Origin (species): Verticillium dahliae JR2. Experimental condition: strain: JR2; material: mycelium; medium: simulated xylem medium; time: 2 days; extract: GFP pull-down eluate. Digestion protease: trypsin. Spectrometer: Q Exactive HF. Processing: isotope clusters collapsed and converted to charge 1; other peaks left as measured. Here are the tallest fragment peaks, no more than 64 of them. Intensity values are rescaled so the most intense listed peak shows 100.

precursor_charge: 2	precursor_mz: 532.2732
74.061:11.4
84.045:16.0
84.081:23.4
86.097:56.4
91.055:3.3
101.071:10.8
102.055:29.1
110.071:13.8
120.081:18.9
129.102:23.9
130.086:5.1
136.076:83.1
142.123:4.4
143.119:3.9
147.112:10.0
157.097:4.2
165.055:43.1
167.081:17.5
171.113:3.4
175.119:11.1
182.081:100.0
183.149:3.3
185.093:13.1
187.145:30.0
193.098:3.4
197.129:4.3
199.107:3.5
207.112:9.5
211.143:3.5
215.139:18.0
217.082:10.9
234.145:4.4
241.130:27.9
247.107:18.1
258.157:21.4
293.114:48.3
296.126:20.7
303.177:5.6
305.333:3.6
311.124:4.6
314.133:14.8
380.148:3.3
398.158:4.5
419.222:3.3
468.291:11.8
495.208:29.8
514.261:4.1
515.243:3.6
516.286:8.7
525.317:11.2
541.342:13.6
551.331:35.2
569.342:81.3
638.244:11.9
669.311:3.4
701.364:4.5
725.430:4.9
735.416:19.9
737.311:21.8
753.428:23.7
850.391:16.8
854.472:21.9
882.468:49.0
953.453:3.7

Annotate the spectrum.
182.081 y1+, 311.124 y2+, 398.158 y3+, 495.208 y4+, 258.157 b2+, 468.291 b4+, 569.342 b5+, 753.428 b7+, 882.468 b8+, 293.114 y2-H2O+, 380.148 y3-H2O+, 241.130 b2-NH3+, 551.331 b5-H2O+, 735.416 b7-H2O+, 74.061 a1+, 725.430 a7+, 854.472 a8+, 157.097 internal-PS-CO, 167.081 internal-PS-H2O, 171.113 internal-TP-CO, 183.149 internal-PL-CO, 185.093 internal-PS, 187.145 internal-LT-CO, 197.129 internal-LT-H2O, 199.107 internal-TP, 211.143 internal-PL, 215.139 internal-LT, 217.082 internal-SE, 296.126 internal-PSE-H2O, 314.133 internal-PSE, 84.045 Imm-E-H2O, 86.097 Imm-L/I, 102.055 Imm-E, 136.076 Imm-Y

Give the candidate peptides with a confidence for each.
1. TRPLTPSEY: 0.99

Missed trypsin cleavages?
It has none.

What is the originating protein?
ATP-dependent RNA helicase DOB1 (BJF96_g3877, A0AA44WN79), residues 551 to 559; number of other genes with the same peptide: 1.